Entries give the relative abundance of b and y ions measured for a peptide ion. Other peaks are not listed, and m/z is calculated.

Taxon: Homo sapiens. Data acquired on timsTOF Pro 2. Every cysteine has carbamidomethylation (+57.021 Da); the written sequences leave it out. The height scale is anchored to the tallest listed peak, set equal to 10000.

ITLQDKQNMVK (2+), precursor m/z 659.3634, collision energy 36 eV
1. 377.2217 7847 <y3>
2. 456.2816 9536 <b4>
3. 619.3232 1692 <y5>
4. 747.4182 6152 <y6>
5. 862.4451 7231 <y7>
6. 941.5051 5537 <b8>
7. 990.5037 4922 <y8>
8. 1103.5878 10000 <y9>
9. 1171.6140 5078 <b10>
10. 1204.6354 8770 <y10>

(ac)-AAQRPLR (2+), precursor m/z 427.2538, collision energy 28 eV
1. 185.0921 2729 <b2>
2. 288.2030 2507 <y2>
3. 313.1506 2031 <b3>
4. 385.2558 10000 <y3>
5. 469.2518 4062 <b4>
6. 541.3569 889 <y4>
7. 566.3045 1143 <b5>
8. 669.4155 476 <y5>
9. 679.3886 2158 <b6>
10. 740.4526 413 <y6>

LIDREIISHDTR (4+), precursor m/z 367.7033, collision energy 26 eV
1. 276.1666 5972 <y2>
2. 308.1459 10000 <y5^2>
3. 498.3035 6567 <b4>
4. 615.2845 7163 <y5>
5. 621.3153 5225 <y10^2>
6. 627.3461 6865 <b5>
7. 728.3686 2986 <y6>
8. 740.4301 5073 <b6>

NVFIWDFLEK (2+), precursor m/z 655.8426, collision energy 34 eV
1. 361.1870 4485 <b3>
2. 389.2395 5981 <y3>
3. 651.3348 4299 <y5>
4. 837.4141 2336 <y6>
5. 922.4457 934 <b7>
6. 950.4982 7759 <y7>
7. 1097.5667 10000 <y8>

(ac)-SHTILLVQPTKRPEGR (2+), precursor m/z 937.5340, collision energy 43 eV
1. 368.1565 5884 <b3>
2. 458.2358 980 <y4>
3. 481.2405 4607 <b4>
4. 594.3246 2646 <b5>
5. 707.4086 10000 <b6>
6. 806.4771 1274 <b7>
7. 940.5323 1078 <y8>
8. 1068.5908 4019 <y9>
9. 1280.7433 6372 <y11>
10. 1607.9591 1078 <y14>

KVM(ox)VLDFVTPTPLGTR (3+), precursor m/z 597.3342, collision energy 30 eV
1. 272.1661 2069 <y5^2>
2. 333.1881 2690 <y3>
3. 421.7402 5864 <y8^2>
4. 446.2722 1517 <y4>
5. 474.2745 1724 <b4>
6. 525.2886 2551 <b9^2>
7. 543.3250 10000 <y5>
8. 587.3585 3035 <b5>
9. 644.3726 2069 <y6>
10. 702.3855 3586 <b6>
11. 741.4254 7930 <y7>
12. 831.4502 1586 <y15^2>
13. 842.4730 1724 <y8>
14. 849.4539 1793 <b7>
15. 948.5223 1655 <b8>
16. 1049.5699 1931 <b9>

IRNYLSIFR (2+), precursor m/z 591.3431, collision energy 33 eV
1. 270.1924 2299 <b2>
2. 322.1874 2529 <y2>
3. 384.2354 7358 <b3>
4. 435.2714 1379 <y3>
5. 522.3035 2529 <y4>
6. 547.2987 10000 <b4>
7. 635.3875 5171 <y5>
8. 660.3828 2529 <b5>
9. 747.4148 8853 <b6>
10. 798.4509 3218 <y6>
11. 860.4988 7241 <b7>
12. 912.4938 4253 <y7>
13. 1007.5673 2759 <b8>

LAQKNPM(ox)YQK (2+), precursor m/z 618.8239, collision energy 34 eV
1. 275.1714 2451 <y2>
2. 313.1870 9609 <b3>
3. 438.2347 7646 <y3>
4. 441.2820 1078 <b4>
5. 555.3250 10000 <b5>
6. 682.3229 4509 <y5>
7. 796.3658 5195 <y6>
8. 799.4131 5293 <b7>
9. 924.4608 3333 <y7>

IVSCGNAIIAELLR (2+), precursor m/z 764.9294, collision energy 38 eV
1. 288.2030 3711 <y2>
2. 300.1918 2954 <b3>
3. 401.2871 4773 <y3>
4. 460.2224 1818 <b4>
5. 517.2439 833 <b5>
6. 530.3297 5454 <y4>
7. 601.3668 8184 <y5>
8. 631.2868 4319 <b6>
9. 702.3239 2046 <b7>
10. 714.4509 10000 <y6>
11. 815.4080 2878 <b8>
12. 827.5349 5986 <y7>
13. 898.5720 3940 <y8>
14. 928.4921 909 <b9>
15. 1012.6149 2273 <y9>
16. 1069.6365 5684 <y10>
17. 1229.6671 1742 <y11>
18. 1316.6991 7349 <y12>
19. 1415.7675 757 <y13>

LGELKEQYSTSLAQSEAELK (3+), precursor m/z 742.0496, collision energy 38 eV
1. 260.1969 6050 <y2>
2. 300.1554 10000 <b3>
3. 389.2395 6421 <y3>
4. 460.2766 4814 <y4>
5. 524.7691 2593 <b9^2>
6. 589.3192 5679 <y5>
7. 676.3512 7900 <y6>
8. 798.4356 1729 <b7>
9. 804.4098 6914 <y7>
10. 875.4469 8765 <y8>
11. 988.5309 3457 <y9>
12. 1027.5181 2964 <y18^2>
13. 1048.5310 1357 <b9>
14. 1056.0288 2593 <y19^2>
15. 1075.5630 7158 <y10>
16. 1176.6107 1357 <y11>
17. 1236.6107 4197 <b11>
18. 1554.7646 1235 <y14>